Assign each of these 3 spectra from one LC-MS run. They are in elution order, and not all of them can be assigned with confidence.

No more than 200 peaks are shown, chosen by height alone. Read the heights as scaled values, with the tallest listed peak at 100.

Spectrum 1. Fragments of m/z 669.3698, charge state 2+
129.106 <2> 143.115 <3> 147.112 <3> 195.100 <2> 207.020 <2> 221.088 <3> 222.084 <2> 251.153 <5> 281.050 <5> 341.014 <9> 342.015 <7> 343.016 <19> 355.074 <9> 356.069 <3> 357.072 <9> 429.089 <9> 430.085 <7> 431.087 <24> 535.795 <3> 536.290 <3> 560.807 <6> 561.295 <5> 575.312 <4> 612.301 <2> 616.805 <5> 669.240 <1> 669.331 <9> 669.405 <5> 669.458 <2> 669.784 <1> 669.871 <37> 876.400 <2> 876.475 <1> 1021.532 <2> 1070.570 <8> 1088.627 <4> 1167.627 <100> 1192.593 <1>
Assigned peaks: 147.112 y1; 876.475 y7; 1070.570 y9; 535.795 y9^2; 1167.627 y10; 575.312 y10-18^2
Call: AVPPPTEEEKLK (confidence 55%)
Precursor neutral mass: 1336.725 Da

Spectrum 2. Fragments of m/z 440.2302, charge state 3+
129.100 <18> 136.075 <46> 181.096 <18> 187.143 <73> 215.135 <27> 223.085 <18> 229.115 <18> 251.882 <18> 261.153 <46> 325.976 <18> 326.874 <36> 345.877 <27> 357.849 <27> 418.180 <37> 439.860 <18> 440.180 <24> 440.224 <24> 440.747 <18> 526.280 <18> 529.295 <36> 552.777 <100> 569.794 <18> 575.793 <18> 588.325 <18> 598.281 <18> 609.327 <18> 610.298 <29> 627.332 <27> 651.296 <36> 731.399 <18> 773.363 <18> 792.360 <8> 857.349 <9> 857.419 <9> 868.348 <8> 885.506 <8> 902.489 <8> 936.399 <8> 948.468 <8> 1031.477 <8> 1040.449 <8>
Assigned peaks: 588.325 y4; 902.489 y7; 552.777 y9^2; 609.327 y10^2; 215.135 b2; 1031.477 b9; 187.143 a2; 136.075 immonium Y
Call: TIDSTNVHYIR (confidence 65%)
Precursor neutral mass: 1317.669 Da

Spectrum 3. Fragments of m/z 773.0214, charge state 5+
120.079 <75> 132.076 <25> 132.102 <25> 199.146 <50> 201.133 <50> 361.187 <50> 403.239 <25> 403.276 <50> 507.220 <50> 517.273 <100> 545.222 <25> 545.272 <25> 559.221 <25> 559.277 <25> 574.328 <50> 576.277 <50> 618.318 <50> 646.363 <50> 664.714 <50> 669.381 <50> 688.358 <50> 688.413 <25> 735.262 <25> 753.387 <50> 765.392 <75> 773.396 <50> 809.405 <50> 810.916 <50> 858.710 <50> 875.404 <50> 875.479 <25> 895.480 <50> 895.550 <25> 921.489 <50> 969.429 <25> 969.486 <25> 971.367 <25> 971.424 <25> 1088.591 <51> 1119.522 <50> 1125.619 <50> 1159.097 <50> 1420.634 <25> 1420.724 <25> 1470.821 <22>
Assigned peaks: 361.187 y3; 517.273 y5; 618.318 y6; 765.392 y7; 1420.724 y14; 120.079 immonium F
Call: IGLFGGAGVGKTVFIQELINNIAKAHGGFSVFTGVGER (confidence 60%)
Precursor neutral mass: 3860.071 Da

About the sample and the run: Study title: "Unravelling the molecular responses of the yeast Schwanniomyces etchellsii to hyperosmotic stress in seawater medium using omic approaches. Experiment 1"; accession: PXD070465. Schwanniomyces etchellsii was grown in freshwater-based (YPD) or seawater-based (SW-YPD) medium and sampled at different growth stages. Proteomes were compared to find molecular features behind its halotolerance. Sample details: organism: Schwanniomyces etchellsii; strain: CECT 11406; material: yeast cells. Proteins were subjected to digestion with trypsin. These spectra were measured on TripleTOF 6600+.